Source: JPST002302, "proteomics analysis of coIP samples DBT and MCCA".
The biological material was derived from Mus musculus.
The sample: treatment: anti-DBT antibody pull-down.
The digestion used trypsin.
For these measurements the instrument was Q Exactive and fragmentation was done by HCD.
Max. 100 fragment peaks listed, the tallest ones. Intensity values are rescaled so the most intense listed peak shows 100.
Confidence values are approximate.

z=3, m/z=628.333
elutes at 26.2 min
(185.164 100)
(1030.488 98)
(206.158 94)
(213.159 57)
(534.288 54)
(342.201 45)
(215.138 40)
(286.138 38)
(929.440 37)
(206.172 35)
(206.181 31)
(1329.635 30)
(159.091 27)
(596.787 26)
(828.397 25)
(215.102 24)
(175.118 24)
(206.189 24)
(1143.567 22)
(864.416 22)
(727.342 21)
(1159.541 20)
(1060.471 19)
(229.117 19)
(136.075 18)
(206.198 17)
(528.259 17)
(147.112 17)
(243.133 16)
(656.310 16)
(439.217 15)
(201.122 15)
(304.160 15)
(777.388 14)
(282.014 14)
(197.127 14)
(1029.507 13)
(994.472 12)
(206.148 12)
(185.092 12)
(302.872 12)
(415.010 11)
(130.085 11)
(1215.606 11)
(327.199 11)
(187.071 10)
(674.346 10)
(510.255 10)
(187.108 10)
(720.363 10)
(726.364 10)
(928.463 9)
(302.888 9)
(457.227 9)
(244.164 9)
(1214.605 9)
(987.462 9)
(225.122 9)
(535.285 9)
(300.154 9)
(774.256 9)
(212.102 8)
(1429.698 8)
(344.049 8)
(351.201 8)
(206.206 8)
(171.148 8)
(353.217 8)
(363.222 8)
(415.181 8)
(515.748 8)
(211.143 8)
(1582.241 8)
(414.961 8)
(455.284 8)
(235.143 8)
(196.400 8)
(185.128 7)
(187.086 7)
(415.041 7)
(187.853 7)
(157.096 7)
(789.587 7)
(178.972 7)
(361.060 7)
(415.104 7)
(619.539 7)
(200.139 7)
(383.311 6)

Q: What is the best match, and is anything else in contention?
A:
- IVEIVDAITTTAQSHQ(+0.98)R, high, 99%

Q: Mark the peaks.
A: 175.118 y1, 185.164 a2, 213.159 b2, 286.138 int. VDA, 300.154 int. DAI, 304.160 y2, 342.201 b3, 455.284 b4, 457.227 int. EIVD, 515.748 y9^2+, 656.310 y5, 727.342 y6, 828.397 y7, 929.440 y8, 1030.488 y9, 1143.567 y10, 1214.605 y11, 1215.606 y11 iso1, 1329.635 y12

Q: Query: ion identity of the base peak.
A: The ion at m/z 185.164 is a2, corresponding to the first 2 residues (IV), charge 1+, minus CO.

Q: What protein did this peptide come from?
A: ATP-dependent 6-phosphofructokinase, muscle type (Pfkm, P47857), residues 185 to 201.

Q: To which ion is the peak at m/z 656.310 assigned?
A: m/z 656.310: y5, the last 5 residues (QSHQR), charge 1+.